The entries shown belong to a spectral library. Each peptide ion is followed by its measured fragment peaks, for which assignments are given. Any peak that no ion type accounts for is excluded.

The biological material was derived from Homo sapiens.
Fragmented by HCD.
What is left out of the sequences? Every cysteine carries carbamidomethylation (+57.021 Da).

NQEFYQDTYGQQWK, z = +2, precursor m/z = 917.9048
101.071	7	Imm-Q
136.076	6	Imm-Y
147.113	8	y1
226.082	44	b2-17
243.109	100	b2
333.192	28	y2
355.126	27	b3-17
372.152	85	b3
491.224	6	a4
502.194	9	b4-17
519.221	27	b4
646.330	33	y5
809.393	18	y6
910.440	25	y7
1025.470	34	y8
1136.497	16	y9-17
1153.531	48	y9
1316.593	63	y10
1463.667	29	y11
Confidence: 99%

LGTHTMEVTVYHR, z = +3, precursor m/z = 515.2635
110.072	17	Imm-H
136.076	10	Imm-Y
158.093	5	y1-17
173.129	19	internal VT-28
175.120	44	y1
183.114	4	internal VT-18
201.124	6	internal VT
238.125	7	y3^2
239.115	11	internal TH
287.660	5	y4^2
295.152	7	y2-17
301.131	14	internal YH
312.180	23	y2
338.183	4	y5^2
397.184	4	internal GTHT
458.217	7	y3-17
475.243	100	y3
492.260	4	b5-18
499.199	4	internal HTME
574.312	54	y4
623.300	7	b6-18
627.808	4	y10-18^2
641.314	6	b6
675.360	64	y5
752.343	17	b7-18
770.353	23	b7
774.428	11	y6
851.411	6	b8-18
869.422	9	b8
903.472	6	y7
952.460	12	b9-18
1034.513	5	y8
1135.561	4	y9
Confidence: 99%

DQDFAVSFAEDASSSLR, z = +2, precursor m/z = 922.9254
120.082	5	Imm-F
175.120	5	y1
219.115	4	internal FA
226.084	3	b2-18
227.068	5	b2-17
235.109	4	internal SF
244.095	22	b2
263.104	8	internal DF
334.142	18	internal DFA
342.095	10	b3-17
359.122	42	b3
375.238	3	y3
433.212	6	internal DFAV
462.271	6	y4
478.197	8	a4
489.165	4	b4-17
506.191	11	b4
549.232	4	a5
549.304	8	y5
559.218	5	b5-18
560.202	6	b5-17
577.230	22	b5
620.341	22	y6
676.298	8	b6
735.369	14	y7
864.412	18	y8
935.450	35	y9
1082.520	30	y10
1151.539	5	y11-18
1169.553	100	y11
1268.623	37	y12
1339.660	25	y13
1486.722	5	y14
1601.756	4	y15
Confidence: 99%

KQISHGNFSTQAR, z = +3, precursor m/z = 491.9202
110.071	42	Imm-H
120.081	22	b2-18^2
175.118	37	y1
225.097	29	internal SH
240.133	22	b2-17
257.160	10	b2
289.156	11	b5-17^2
297.671	19	b5^2
317.667	7	b6-17^2
374.212	21	y3
374.688	32	b7-17^2
383.202	8	b7^2
448.228	7	b8-17^2
475.261	63	y4
486.246	10	precursor-17^3
509.245	41	y9^2
552.761	9	y10^2
562.292	100	y5
664.324	21	y12-18^2
664.819	26	y12-17^2
709.358	57	y6
823.398	23	y7
863.394	22	y8-17
880.419	82	y8
1017.479	8	y9
1104.519	11	y10
Confidence: 99%

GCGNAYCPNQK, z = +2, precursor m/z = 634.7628
101.071	15	Imm-Q
129.102	14	y1-18
136.076	21	Imm-Y
147.113	14	y1
212.103	10	internal PN
218.060	26	b2
340.161	15	internal PNQ
372.097	11	b4-17
389.215	9	y3
469.240	22	y4-17
486.267	100	y4
629.272	11	y5-17
646.297	43	y5
809.360	49	y6
880.399	27	y7
994.442	13	y8
1034.434	9	y9-17
1051.462	35	y9
Confidence: 99%